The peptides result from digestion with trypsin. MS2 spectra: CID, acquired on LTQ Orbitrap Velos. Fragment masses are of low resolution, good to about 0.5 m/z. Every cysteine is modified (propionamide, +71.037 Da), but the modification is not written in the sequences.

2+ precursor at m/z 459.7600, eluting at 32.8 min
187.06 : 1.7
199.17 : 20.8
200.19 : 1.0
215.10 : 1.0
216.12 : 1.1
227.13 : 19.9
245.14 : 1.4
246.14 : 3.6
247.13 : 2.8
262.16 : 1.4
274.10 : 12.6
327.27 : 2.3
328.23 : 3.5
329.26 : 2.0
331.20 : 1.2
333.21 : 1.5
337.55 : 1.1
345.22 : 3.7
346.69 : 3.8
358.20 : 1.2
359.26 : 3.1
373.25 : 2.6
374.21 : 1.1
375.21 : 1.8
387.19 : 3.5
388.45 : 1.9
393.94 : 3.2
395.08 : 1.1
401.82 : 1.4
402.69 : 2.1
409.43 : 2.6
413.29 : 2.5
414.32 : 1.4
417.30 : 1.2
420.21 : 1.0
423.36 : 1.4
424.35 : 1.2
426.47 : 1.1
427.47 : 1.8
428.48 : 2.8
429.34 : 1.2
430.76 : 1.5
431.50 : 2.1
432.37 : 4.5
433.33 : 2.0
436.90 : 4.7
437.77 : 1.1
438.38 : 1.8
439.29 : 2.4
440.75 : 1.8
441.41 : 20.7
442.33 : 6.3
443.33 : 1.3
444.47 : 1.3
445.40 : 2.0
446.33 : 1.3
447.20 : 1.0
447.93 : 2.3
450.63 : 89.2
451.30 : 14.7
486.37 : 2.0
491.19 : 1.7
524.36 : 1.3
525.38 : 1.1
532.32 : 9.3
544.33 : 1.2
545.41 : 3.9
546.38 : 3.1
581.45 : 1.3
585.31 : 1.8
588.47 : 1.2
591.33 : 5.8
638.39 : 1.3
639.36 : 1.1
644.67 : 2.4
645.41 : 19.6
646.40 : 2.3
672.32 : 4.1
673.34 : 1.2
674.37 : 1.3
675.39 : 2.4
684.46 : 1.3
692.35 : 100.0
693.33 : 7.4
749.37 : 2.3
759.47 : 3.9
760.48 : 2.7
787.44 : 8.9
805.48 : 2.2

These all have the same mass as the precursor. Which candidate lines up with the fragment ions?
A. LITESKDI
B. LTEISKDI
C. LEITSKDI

Option A. The counts of b and y ions that match are 12 for A, 8 for B and 7 for C.

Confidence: very strong, 99%
Matched peaks: 247.13 y2 +DI; 591.33 y5 +ESK; 692.35 y6 +T; 346.69 y6^2+; 805.48 y7 +I; 227.13 b2 +LI; 328.23 b3 +T; 672.32 b6 +ESK; 787.44 b7 +D; 675.39 y6-NH3; 439.29 b4-H2O; 199.17 a2; 759.47 a7; 450.63 parent-H2O^2+; 673.34 b6 isotope; 693.33 y6 isotope